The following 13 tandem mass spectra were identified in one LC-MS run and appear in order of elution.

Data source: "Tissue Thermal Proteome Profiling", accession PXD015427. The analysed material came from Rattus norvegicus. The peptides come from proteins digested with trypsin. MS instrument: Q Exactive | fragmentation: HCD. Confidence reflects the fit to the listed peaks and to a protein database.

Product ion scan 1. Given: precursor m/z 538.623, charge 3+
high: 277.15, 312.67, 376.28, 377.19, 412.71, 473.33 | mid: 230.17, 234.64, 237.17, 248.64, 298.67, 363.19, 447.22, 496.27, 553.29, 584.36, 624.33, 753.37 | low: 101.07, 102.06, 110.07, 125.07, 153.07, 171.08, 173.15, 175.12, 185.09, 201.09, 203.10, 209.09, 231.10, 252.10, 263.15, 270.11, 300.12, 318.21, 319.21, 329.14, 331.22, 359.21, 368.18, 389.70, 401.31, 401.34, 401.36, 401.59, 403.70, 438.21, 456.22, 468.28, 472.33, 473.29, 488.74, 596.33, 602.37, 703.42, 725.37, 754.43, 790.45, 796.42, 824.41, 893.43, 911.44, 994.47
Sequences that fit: {"(+229.16)-EHGAEASTEPK(+229.16)": "99%"}
Monoisotopic mass: 1612.8462 Da | Taxon: Rattus norvegicus
Assignments:
m/z 473.33: y2
m/z 377.19: b5(2+)
m/z 277.15: b3(2+)
m/z 412.71: b6(2+)
m/z 312.67: b4(2+)
m/z 376.28: y1
m/z 237.17: y2(2+)
m/z 248.64: b2(2+)
m/z 230.17: whole tag
m/z 753.37: b5
m/z 447.22: b7-H2O(2+)
m/z 624.33: b4
m/z 553.29: b3
m/z 496.27: b2
m/z 584.36: y3-H2O
m/z 359.21: b1
m/z 703.42: y4
m/z 824.41: b6
m/z 102.06: imm E
m/z 790.45: y5
m/z 110.07: imm H
m/z 368.18: b5-H2O(2+)
m/z 596.33: a4
m/z 456.22: b7(2+)
m/z 602.37: y3
m/z 725.37: a5
m/z 403.70: b6-H2O(2+)
m/z 893.43: b7-H2O
m/z 201.09: internal AE
m/z 468.28: a2
m/z 231.10: internal TE
m/z 796.42: a6
m/z 331.22: a1
m/z 203.10: internal TE-CO
m/z 911.44: b7
m/z 329.14: internal GAEA
m/z 994.47: b8-H2O

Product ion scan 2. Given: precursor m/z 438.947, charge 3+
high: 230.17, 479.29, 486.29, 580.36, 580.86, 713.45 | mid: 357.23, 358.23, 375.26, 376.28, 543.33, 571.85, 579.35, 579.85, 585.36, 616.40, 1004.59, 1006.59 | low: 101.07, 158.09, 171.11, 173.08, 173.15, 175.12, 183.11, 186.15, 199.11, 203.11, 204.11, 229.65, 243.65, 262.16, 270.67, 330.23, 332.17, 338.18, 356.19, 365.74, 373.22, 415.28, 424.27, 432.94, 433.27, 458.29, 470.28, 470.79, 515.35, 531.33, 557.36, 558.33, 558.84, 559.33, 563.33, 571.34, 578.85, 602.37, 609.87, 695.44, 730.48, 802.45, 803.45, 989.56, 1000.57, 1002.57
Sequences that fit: {"(+229.16)-QQVPTRK(+229.16)": "95%"}
Monoisotopic mass: 1313.8185 Da | Taxon: Rattus norvegicus
Assignments:
m/z 230.17: whole tag
m/z 486.29: b2
m/z 713.45: y4-NH3
m/z 585.36: b3
m/z 358.23: b1
m/z 376.28: y1
m/z 357.23: y4-NH3(2+)
m/z 616.40: y3-NH3
m/z 557.36: a3
m/z 458.29: a2
m/z 730.48: y4
m/z 515.35: y2-NH3
m/z 365.74: y4(2+)
m/z 330.23: a1
m/z 101.07: imm Q
m/z 470.28: b6(2+)
m/z 433.27: precursor-NH3(3+)
m/z 415.28: y5(2+)
m/z 432.94: precursor-H2O(3+)
m/z 470.79: y6-NH3(2+)

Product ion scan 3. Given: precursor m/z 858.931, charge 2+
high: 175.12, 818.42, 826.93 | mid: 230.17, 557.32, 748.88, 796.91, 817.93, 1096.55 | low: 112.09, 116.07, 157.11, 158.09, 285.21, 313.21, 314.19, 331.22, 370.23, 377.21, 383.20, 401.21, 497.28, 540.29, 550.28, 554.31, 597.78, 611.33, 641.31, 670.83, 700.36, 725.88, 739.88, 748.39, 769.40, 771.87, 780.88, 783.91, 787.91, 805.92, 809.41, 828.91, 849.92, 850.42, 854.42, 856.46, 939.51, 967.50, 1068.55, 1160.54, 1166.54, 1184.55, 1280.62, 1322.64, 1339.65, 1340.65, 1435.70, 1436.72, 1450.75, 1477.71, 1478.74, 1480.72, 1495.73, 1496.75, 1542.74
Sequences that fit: {"(+229.16)-M(+15.99)GPSGGEGIEPERR": "90%"}
Monoisotopic mass: 1715.8464 Da | Taxon: Rattus norvegicus
Assignments:
m/z 826.93: precursor-CH4SO(2+)
m/z 175.12: y1
m/z 1096.55: b10-CH4SO
m/z 557.32: y4
m/z 230.17: whole tag
m/z 1478.74: b13-CH4SO
m/z 331.22: y2
m/z 313.21: y2-H2O
m/z 850.42: precursor-NH3(2+)
m/z 1322.64: y13-H2O
m/z 967.50: y8-H2O
m/z 856.46: y7
m/z 370.23: b2-CH4SO
m/z 849.92: precursor-H2O(2+)
m/z 540.29: y4-NH3
m/z 377.21: b1
m/z 670.83: y13(2+)
m/z 1340.65: y13
m/z 1160.54: b10
m/z 112.09: imm R-NH3
m/z 854.42: b8-CH4SO
m/z 383.20: internal PER
m/z 1542.74: b13
m/z 158.09: y1-NH3
m/z 611.33: b5-CH4SO
m/z 554.31: b4-CH4SO
m/z 771.87: b13(2+)
m/z 157.11: y1-H2O
m/z 550.28: y10(2+)
m/z 314.19: y2-NH3

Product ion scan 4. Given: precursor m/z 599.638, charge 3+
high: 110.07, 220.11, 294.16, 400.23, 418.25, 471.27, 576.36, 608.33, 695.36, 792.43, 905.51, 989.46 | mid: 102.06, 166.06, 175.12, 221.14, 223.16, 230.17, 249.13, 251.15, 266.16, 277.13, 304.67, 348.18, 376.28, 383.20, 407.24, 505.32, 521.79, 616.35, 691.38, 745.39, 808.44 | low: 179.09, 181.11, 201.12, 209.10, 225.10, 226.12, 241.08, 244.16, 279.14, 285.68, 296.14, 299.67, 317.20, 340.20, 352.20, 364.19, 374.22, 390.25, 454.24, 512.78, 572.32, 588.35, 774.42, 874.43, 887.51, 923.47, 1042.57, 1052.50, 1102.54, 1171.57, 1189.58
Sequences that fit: {"(+229.16)-STPTEEDLSHAPQR": "99%"}
Monoisotopic mass: 1795.8903 Da | Taxon: Rattus norvegicus
Assignments:
m/z 110.07: imm H
m/z 418.25: b2
m/z 989.46: b7
m/z 471.27: y4
m/z 400.23: y3
m/z 695.36: y6
m/z 608.33: y5
m/z 175.12: y1
m/z 230.17: whole tag
m/z 616.35: b4
m/z 745.39: b5
m/z 102.06: imm E
m/z 383.20: y3-NH3
m/z 304.67: y5(2+)
m/z 808.44: y7
m/z 348.18: y6(2+)
m/z 923.47: y8
m/z 225.10: internal SH
m/z 1171.57: b9-H2O
m/z 209.10: internal HA
m/z 1189.58: b9
m/z 454.24: y4-NH3
m/z 1052.50: y9
m/z 874.43: b6
m/z 296.14: internal SHA
m/z 1102.54: b8
m/z 588.35: a4
m/z 181.11: internal HA-CO
m/z 317.20: b1
m/z 226.12: internal PQ
m/z 390.25: a2
m/z 201.12: internal LS

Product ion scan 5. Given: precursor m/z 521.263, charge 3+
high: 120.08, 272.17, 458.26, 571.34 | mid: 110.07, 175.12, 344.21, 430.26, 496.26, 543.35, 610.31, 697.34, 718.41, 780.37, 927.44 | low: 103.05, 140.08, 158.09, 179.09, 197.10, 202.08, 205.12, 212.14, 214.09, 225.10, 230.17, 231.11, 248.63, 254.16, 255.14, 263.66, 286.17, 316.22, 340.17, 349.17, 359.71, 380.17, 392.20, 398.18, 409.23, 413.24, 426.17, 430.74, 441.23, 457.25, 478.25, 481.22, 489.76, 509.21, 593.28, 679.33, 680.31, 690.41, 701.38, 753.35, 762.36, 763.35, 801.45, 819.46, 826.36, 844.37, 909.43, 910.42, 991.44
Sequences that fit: {"(+229.16)-NNIFM(+15.99)SNSHPR": "99%"}
Monoisotopic mass: 1560.7670 Da | Taxon: Rattus norvegicus
Assignments:
m/z 458.26: b2
m/z 120.08: imm F
m/z 571.34: b3
m/z 272.17: y2
m/z 697.34: y6
m/z 780.37: y7-CH4SO
m/z 543.35: a3
m/z 718.41: b4
m/z 344.21: b1
m/z 430.26: a2
m/z 110.07: imm H
m/z 496.26: y4
m/z 927.44: y8-CH4SO
m/z 610.31: y5
m/z 175.12: y1
m/z 255.14: y2-NH3
m/z 409.23: y3
m/z 680.31: y6-NH3
m/z 690.41: a4
m/z 230.17: whole tag
m/z 844.37: y7
m/z 340.17: y6-H2O(2+)
m/z 225.10: internal SH
m/z 426.17: internal SNSH
m/z 205.12: y3(2+)
m/z 593.28: y5-NH3
m/z 679.33: y6-H2O
m/z 158.09: y1-NH3
m/z 991.44: y8
m/z 441.23: b2-NH3
m/z 801.45: b5-CH4SO
m/z 197.10: internal SH-CO
m/z 349.17: y6(2+)
m/z 316.22: a1
m/z 248.63: y4(2+)
m/z 392.20: y3-NH3
m/z 202.08: internal SN
m/z 701.38: b4-NH3
m/z 254.16: y2-H2O
m/z 478.25: y4-H2O
m/z 826.36: y7-H2O

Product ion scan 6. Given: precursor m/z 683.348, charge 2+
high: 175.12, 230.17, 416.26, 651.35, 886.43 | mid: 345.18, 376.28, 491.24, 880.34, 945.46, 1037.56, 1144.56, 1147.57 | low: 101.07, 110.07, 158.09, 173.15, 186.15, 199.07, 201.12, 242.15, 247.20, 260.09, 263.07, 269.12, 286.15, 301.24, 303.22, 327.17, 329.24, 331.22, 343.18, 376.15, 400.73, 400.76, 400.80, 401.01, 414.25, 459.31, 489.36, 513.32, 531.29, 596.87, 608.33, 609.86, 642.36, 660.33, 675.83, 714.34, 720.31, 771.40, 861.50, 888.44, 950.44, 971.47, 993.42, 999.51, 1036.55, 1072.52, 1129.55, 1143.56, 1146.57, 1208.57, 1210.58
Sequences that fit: {"(+229.16)-TM(+15.99)VEEDLQR": "99%"}
Monoisotopic mass: 1364.6809 Da | Taxon: Rattus norvegicus
Assignments:
m/z 651.35: precursor-CH4SO(2+)
m/z 230.17: whole tag
m/z 416.26: y3
m/z 886.43: b6-CH4SO
m/z 175.12: y1
m/z 331.22: b1
m/z 950.44: b6
m/z 303.22: a1
m/z 531.29: y4
m/z 971.47: y8-CH4SO
m/z 771.40: b5-CH4SO
m/z 158.09: y1-NH3
m/z 888.44: y7
m/z 642.36: b4-CH4SO
m/z 286.15: y2-NH3
m/z 414.25: b2-CH4SO
m/z 101.07: imm Q
m/z 660.33: y5
m/z 513.32: b3-CH4SO

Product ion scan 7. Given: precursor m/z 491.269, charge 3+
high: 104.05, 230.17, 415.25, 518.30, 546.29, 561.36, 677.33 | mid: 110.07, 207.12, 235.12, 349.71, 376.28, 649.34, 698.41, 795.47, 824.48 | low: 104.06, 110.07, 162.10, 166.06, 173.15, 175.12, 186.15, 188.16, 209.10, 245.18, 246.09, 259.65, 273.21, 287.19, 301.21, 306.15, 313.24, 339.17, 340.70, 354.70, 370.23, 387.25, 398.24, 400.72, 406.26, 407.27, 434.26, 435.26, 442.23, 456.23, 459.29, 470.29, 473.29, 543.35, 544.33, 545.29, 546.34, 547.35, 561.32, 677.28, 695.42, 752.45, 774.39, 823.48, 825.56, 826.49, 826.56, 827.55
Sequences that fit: {"(+229.16)-ANMMPHANK(+229.16)": "99%"}
Monoisotopic mass: 1470.7841 Da | Taxon: Rattus norvegicus
Assignments:
m/z 546.29: b3
m/z 677.33: b4
m/z 561.36: y3
m/z 415.25: b2
m/z 230.17: whole tag
m/z 104.05: imm M
m/z 518.30: a3
m/z 110.07: imm H
m/z 235.12: internal PH
m/z 376.28: y1
m/z 207.12: internal PH-CO
m/z 698.41: y4
m/z 349.71: y4(2+)
m/z 649.34: a4
m/z 795.47: y5
m/z 301.21: b1
m/z 473.29: y2-NH3
m/z 209.10: internal HA
m/z 456.23: b6(2+)
m/z 398.24: y5(2+)
m/z 387.25: a2
m/z 273.21: a1
m/z 774.39: b5
m/z 306.15: internal PHA
m/z 543.35: y3-H2O
m/z 544.33: y3-NH3
m/z 246.09: internal NM

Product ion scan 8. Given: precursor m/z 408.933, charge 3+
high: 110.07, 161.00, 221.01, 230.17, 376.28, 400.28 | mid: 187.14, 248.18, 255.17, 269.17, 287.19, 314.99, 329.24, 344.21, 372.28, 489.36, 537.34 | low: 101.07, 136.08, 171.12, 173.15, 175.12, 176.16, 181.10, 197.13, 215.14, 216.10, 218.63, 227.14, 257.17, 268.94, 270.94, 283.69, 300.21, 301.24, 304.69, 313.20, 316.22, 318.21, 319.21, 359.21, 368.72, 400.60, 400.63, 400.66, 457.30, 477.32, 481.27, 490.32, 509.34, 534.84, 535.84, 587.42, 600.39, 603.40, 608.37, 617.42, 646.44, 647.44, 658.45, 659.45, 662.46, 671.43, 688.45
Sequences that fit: {"(+229.16)-GLHAQLK(+229.16)": "99%"}
Monoisotopic mass: 1223.7756 Da | Taxon: Rattus norvegicus
Assignments:
m/z 110.07: imm H
m/z 400.28: b2
m/z 376.28: y1
m/z 230.17: whole tag
m/z 269.17: b3(2+)
m/z 489.36: y2
m/z 372.28: a2
m/z 537.34: b3
m/z 287.19: b1
m/z 600.39: y3-NH3
m/z 617.42: y3
m/z 509.34: a3
m/z 101.07: imm Q
m/z 368.72: b5(2+)
m/z 304.69: b4(2+)
m/z 688.45: y4
m/z 608.37: b4
m/z 671.43: y4-NH3

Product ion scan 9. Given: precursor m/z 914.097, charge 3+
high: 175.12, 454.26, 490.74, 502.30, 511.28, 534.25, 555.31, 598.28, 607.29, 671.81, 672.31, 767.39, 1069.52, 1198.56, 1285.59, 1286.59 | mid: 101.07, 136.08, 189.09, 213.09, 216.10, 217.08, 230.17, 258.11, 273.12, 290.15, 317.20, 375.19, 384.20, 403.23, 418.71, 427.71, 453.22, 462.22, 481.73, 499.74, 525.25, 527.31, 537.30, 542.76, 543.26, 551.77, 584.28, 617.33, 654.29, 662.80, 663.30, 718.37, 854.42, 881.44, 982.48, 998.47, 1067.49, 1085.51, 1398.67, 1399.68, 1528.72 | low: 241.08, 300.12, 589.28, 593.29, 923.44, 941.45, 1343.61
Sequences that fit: {"(+229.16)-SHTPDSSGSQELSESTYTDVLDR": "99%"}
Monoisotopic mass: 2739.2674 Da | Taxon: Rattus norvegicus
Assignments:
m/z 555.31: b3
m/z 175.12: y1
m/z 1286.59: y11 13C
m/z 1285.59: y11
m/z 502.30: y4
m/z 1069.52: y9
m/z 672.31: b11(2+) 13C
m/z 534.25: b9-H2O(2+)
m/z 454.26: b2
m/z 671.81: b11(2+)
m/z 598.28: b10-H2O(2+)
m/z 767.39: b5
m/z 607.29: b10(2+)
m/z 1198.56: y10
m/z 490.74: b8-H2O(2+)
m/z 881.44: y7
m/z 982.48: y8
m/z 543.26: b9(2+)
m/z 718.37: y6
m/z 1399.68: y12 13C
m/z 384.20: b5(2+)
m/z 1398.67: y12
m/z 663.30: b11-H2O(2+) 13C
m/z 499.74: b8(2+)
m/z 1067.49: b9-H2O
m/z 662.80: b11-H2O(2+)
m/z 527.31: a3
m/z 998.47: b8
m/z 101.07: imm Q
m/z 317.20: b1
m/z 403.23: y3
m/z 617.33: y5
m/z 258.11: internal QE
m/z 462.22: b7-H2O(2+)
m/z 1085.51: b9
m/z 418.71: b6-H2O(2+)
m/z 375.19: b5-H2O(2+)
m/z 427.71: b6(2+)
m/z 230.17: whole tag
m/z 217.08: internal SE
m/z 136.08: imm Y
m/z 216.10: internal SQ
m/z 213.09: internal PD
m/z 273.12: y2-NH3
m/z 854.42: b6
m/z 290.15: y2
m/z 189.09: internal ST
m/z 537.30: b3-H2O
m/z 923.44: b7-H2O
m/z 941.45: b7
m/z 300.12: internal PDS

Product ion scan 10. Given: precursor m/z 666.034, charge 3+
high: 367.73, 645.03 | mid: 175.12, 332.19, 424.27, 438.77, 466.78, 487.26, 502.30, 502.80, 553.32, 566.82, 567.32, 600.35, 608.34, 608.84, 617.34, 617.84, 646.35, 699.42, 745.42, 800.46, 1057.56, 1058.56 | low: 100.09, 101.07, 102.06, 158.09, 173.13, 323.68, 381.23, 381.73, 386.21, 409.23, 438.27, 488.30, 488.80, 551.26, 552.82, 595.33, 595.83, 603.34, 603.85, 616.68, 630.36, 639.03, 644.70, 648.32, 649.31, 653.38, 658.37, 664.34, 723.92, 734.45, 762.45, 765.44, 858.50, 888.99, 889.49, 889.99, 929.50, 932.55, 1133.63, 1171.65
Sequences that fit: {"(+229.16)-RYNVLGAETVLTQM(+15.99)R": "99%"}
Monoisotopic mass: 1995.0774 Da | Taxon: Rattus norvegicus
Assignments:
m/z 600.35: y5-CH4SO
m/z 567.32: b8(2+) 13C
m/z 566.82: b8(2+)
m/z 1058.56: y10-CH4SO 13C
m/z 175.12: y1
m/z 487.26: y4-CH4SO
m/z 1057.56: y10-CH4SO
m/z 466.78: b6(2+)
m/z 800.46: y7-CH4SO
m/z 617.34: b9(2+)
m/z 699.42: y6-CH4SO
m/z 332.19: b3(2+)
m/z 502.80: b7(2+) 13C
m/z 608.84: b9-H2O(2+) 13C
m/z 608.34: b9-H2O(2+)
m/z 502.30: b7(2+)
m/z 646.35: b3-NH3
m/z 745.42: b4-NH3
m/z 438.27: b5(2+)
m/z 734.45: a4
m/z 381.73: b4(2+)
m/z 929.50: y8-CH4SO
m/z 551.26: y4
m/z 644.70: precursor-CH4SO(3+)
m/z 386.21: y3-CH4SO
m/z 762.45: b4
m/z 664.34: y5
m/z 101.07: imm Q
m/z 158.09: y1-NH3
m/z 102.06: imm E
m/z 932.55: b6
m/z 323.68: b3-NH3(2+)
m/z 858.50: b5-NH3

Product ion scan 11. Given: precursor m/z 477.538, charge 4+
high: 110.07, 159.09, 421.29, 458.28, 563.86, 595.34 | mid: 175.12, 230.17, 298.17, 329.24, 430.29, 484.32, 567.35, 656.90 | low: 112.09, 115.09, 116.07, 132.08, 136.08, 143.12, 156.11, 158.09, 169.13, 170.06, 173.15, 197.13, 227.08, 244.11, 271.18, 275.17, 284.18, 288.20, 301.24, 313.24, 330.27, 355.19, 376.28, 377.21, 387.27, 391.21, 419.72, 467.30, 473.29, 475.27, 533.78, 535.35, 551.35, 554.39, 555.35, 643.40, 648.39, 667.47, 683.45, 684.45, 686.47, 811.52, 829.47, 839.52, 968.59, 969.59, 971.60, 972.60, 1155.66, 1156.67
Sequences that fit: {"(+229.16)-VEHWGLDK(+229.16)PVLR": "99%"}
Monoisotopic mass: 1906.1194 Da | Taxon: Rattus norvegicus
Assignments:
m/z 159.09: imm W
m/z 458.28: b2
m/z 110.07: imm H
m/z 563.86: y8(2+)
m/z 421.29: y5(2+)
m/z 595.34: b3
m/z 230.17: whole tag
m/z 175.12: y1
m/z 329.24: b1
m/z 567.35: a3
m/z 656.90: y9(2+)
m/z 430.29: a2
m/z 298.17: b3(2+)
m/z 484.32: y4
m/z 419.72: b5(2+)
m/z 301.24: a1
m/z 535.35: y7(2+)
m/z 475.27: b8(3+)
m/z 643.40: internal GLDK(+229.16)
m/z 271.18: y2-NH3
m/z 158.09: y1-NH3
m/z 197.13: internal PV
m/z 169.13: internal PV-CO
m/z 391.21: b4(2+)
m/z 473.29: internal DK(+229.16)
m/z 554.39: internal K(+229.16)PV
m/z 467.30: y4-NH3
m/z 533.78: b7(2+)
m/z 244.11: internal WG
m/z 288.20: y2
m/z 112.09: imm R-NH3
m/z 555.35: y8-NH3(2+)
m/z 648.39: y9-NH3(2+)
m/z 667.47: internal K(+229.16)PVL
m/z 387.27: y3

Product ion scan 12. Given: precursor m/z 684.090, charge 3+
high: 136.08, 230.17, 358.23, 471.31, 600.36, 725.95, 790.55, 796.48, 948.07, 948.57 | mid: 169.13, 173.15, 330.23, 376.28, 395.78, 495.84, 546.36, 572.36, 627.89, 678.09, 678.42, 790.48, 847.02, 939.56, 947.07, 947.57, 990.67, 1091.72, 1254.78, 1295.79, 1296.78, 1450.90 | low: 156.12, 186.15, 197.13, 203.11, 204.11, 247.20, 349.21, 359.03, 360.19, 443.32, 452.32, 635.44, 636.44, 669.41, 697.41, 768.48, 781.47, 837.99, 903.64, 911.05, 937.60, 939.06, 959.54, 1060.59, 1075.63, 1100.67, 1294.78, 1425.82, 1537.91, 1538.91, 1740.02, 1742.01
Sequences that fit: {"(+229.16)-QLEPVYTSLGK(+229.16)K(+229.16)": "99%"}
Monoisotopic mass: 2049.2443 Da | Taxon: Rattus norvegicus
Assignments:
m/z 600.36: b3
m/z 230.17: whole tag
m/z 725.95: y9(2+)
m/z 358.23: b1
m/z 471.31: b2
m/z 796.48: b5
m/z 790.55: y3
m/z 136.08: imm Y
m/z 376.28: y1
m/z 330.23: a1
m/z 1450.90: y9
m/z 1091.72: y6
m/z 627.89: y7(2+)
m/z 990.67: y5
m/z 847.02: y11(2+)
m/z 678.42: precursor-NH3(3+)
m/z 546.36: y6(2+)
m/z 572.36: a3
m/z 395.78: y3(2+)
m/z 495.84: y5(2+)
m/z 1254.78: y7
m/z 790.48: y10(2+)
m/z 678.09: precursor-H2O(3+)
m/z 169.13: internal PV-CO
m/z 903.64: y4
m/z 197.13: internal PV
m/z 959.54: b6
m/z 452.32: y4(2+)
m/z 781.47: y10-H2O(2+)
m/z 443.32: a2
m/z 837.99: b11(2+)
m/z 768.48: a5
m/z 1060.59: b7
m/z 697.41: b4
m/z 669.41: a4
m/z 360.19: internal PVY

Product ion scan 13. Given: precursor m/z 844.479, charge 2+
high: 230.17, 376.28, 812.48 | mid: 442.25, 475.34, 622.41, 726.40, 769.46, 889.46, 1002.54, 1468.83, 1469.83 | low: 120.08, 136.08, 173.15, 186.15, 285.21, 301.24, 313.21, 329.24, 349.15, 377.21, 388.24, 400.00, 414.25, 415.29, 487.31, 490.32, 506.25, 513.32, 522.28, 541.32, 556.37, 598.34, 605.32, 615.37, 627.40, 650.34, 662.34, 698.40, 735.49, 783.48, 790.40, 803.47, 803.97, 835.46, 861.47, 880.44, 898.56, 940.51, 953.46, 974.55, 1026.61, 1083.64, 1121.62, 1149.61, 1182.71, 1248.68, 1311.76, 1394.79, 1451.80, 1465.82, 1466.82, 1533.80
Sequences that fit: {"(+229.16)-M(+15.99)EVGQYIFVK(+229.16)": "99%"}
Monoisotopic mass: 1686.9421 Da | Taxon: Rattus norvegicus
Assignments:
m/z 812.48: precursor-CH4SO(2+)
m/z 230.17: whole tag
m/z 376.28: y1
m/z 622.41: y3
m/z 442.25: b2-CH4SO
m/z 889.46: b6-CH4SO
m/z 726.40: b5-CH4SO
m/z 1002.54: b7-CH4SO
m/z 475.34: y2
m/z 1149.61: b8-CH4SO
m/z 1083.64: y7
m/z 541.32: b3-CH4SO
m/z 735.49: y4
m/z 898.56: y5
m/z 1182.71: y8
m/z 1248.68: b9-CH4SO
m/z 598.34: b4-CH4SO
m/z 506.25: b2
m/z 953.46: b6
m/z 790.40: b5
m/z 136.08: imm Y
m/z 120.08: imm F
m/z 1311.76: y9
m/z 1026.61: y6
m/z 605.32: b3
m/z 377.21: b1
m/z 662.34: b4
m/z 349.15: internal GQY